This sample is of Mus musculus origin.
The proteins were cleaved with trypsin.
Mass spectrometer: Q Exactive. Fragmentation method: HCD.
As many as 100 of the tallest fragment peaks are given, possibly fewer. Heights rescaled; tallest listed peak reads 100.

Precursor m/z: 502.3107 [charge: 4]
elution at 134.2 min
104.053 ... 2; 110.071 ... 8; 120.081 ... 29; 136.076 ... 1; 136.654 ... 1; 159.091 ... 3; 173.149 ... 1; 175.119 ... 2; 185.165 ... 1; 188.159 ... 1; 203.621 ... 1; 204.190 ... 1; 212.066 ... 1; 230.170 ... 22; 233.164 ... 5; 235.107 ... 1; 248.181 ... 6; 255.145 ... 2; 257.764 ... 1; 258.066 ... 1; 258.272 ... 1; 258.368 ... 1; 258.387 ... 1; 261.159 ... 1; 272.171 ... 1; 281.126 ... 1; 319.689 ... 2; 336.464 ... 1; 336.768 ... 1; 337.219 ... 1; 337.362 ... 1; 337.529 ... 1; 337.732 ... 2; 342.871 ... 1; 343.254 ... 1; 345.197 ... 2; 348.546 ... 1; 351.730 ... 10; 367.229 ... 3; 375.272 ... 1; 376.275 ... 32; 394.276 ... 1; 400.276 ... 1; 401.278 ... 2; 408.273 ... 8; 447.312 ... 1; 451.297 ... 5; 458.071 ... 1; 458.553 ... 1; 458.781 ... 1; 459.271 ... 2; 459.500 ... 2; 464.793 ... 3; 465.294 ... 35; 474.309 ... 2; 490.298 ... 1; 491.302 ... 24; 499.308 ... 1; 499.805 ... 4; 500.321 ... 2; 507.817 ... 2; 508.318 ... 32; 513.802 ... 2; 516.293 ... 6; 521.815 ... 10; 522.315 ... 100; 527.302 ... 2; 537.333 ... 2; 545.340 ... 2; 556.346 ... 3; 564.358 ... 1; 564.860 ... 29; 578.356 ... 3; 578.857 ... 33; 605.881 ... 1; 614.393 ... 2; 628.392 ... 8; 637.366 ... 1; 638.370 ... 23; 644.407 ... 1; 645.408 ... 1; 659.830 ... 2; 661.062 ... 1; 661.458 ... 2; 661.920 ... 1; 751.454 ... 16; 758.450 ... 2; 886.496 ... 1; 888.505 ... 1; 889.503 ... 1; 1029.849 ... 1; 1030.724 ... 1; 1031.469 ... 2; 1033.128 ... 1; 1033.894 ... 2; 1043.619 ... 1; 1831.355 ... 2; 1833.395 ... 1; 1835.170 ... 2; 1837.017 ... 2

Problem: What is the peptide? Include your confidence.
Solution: [+229.1629]-DK[+229.1629]LNNLVLFDK[+229.1629]
Assignment confidence: very high

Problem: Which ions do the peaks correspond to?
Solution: 120.081 = imm. F, 230.170 = intact tag, 233.164 = internal-LF-28, 261.159 = internal-LF, 319.689 = y(3)^2, 345.197 = b(1), 351.730 = b(2)^2, 367.229 = y(4)-18^2, 376.275 = y(1), 408.273 = b(3)^2, 465.294 = b(4)^2, 491.302 = y(2), 513.802 = b(5)-17^2, 522.315 = b(5)^2, 578.857 = b(6)^2, 628.392 = b(7)^2, 638.370 = y(3), 751.454 = y(4), 1043.619 = b(5)

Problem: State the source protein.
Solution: Small ribosomal subunit protein eS25 (Rps25, P62852), residues 42 to 52.

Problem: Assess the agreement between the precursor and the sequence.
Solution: A theoretical m/z of 502.3118 puts the error at -2.2 ppm.